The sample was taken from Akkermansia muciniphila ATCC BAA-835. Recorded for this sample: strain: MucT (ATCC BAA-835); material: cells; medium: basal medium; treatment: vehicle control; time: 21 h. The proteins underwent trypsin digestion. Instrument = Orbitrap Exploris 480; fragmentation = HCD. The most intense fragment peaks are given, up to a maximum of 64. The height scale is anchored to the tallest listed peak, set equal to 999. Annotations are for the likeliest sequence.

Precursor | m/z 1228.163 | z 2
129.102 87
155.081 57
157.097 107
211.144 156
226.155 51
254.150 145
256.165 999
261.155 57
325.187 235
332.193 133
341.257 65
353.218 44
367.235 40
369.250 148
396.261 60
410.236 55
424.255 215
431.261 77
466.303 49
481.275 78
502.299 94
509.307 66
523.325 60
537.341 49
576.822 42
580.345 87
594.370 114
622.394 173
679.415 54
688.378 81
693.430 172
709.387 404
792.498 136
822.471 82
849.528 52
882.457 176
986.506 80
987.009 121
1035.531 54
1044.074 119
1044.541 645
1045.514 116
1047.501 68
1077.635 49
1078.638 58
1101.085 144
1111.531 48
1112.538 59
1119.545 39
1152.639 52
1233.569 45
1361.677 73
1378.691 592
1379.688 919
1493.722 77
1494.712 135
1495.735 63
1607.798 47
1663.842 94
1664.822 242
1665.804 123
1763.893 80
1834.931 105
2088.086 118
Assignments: [(261.155, "y2"), (332.193, "y3"), (431.261, "y4"), (502.299, "y5"), (688.378, "y6"), (882.457, "y8"), (1111.531, "y10"), (1378.691, "y13"), (1493.722, "y14"), (157.097, "b2"), (256.165, "b3"), (369.250, "b4"), (466.303, "b5"), (523.325, "b6"), (622.394, "b7"), (693.430, "b8"), (792.498, "b9"), (849.528, "b10"), (1077.635, "b12"), (986.506, "y20-H2O^2"), (987.009, "y20-NH3^2"), (1035.531, "y21-NH3^2"), (129.102, "a2"), (341.257, "a4"), (155.081, "internal PG"), (211.144, "internal LP"), (254.150, "internal PGV"), (325.187, "internal PGVA"), (367.235, "internal VLPG"), (424.255, "internal PGVAV"), (481.275, "internal PGVAVG"), (1078.638, "b12 13C"), (1112.538, "y10 13C"), (1379.688, "y13 13C")]
Likeliest peptide: GVVLPGVAVGLDPGLNDGHWAVANK [almost certain]
Monoisotopic mass: 2454.3019 Da; Bonds covered: 18 of 24; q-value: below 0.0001; Source protein: Beta-galactosidase (Amuc_0771, B2UQ71); Taxon: Akkermansia muciniphila; Neutral mass: 2454.311 Da; Residues whose order the peaks leave open: G1-V2, P13-L15, N16-D17, G18-H19, N24-K25